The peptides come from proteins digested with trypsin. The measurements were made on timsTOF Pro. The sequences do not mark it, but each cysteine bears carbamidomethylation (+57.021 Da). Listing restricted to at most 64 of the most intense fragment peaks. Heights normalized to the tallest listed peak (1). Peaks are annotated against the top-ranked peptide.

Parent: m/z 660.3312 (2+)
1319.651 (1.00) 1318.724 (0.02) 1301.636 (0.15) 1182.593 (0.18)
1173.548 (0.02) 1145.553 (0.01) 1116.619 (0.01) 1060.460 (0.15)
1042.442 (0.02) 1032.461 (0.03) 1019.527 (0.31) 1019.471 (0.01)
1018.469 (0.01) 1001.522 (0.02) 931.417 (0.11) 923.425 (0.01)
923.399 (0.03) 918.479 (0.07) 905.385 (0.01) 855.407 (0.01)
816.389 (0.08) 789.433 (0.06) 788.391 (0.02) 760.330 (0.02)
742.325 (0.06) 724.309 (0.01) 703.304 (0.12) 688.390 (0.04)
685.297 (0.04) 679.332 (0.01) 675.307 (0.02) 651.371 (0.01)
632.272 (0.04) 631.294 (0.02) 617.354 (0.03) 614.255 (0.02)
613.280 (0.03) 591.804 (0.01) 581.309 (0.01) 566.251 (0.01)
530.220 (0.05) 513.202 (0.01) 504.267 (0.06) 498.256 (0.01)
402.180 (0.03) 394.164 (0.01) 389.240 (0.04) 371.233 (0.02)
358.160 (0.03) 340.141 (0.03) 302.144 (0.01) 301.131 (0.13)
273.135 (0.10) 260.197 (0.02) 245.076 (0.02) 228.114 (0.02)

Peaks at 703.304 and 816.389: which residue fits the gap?
Gap of 113.085 observed, consistent with residue mass 113.084 for leucine or isoleucine (L/I).

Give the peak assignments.
1319.651 prec; 1019.527 y9; 1182.593 y10; 1060.460 b9; 301.131 b2; 703.304 b6; 931.417 b8; 273.135 a2; 816.389 b7; 918.479 y8; 504.267 y4; 789.433 y7; 685.297 b6-H2O; 688.390 y6; 389.240 y3; 632.272 b5; 1032.461 a9; 617.354 y5; 402.180 b3; 358.160 LDE internal; 1173.548 b10; 1001.522 y9-H2O; 1042.442 b9-H2O; 260.197 y2; 675.307 a6; 788.391 a7; 245.076 DE internal; 614.255 b5-H2O; 371.233 y3-H2O; 1145.553 a10; 394.164 YTE internal; 591.804 y10 2+

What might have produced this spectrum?
* HYTETALDEIK | 99%

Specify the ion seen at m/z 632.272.
The peak at m/z 632.272 belongs to b5, i.e. the first 5 residues (HYTET), charge 1+.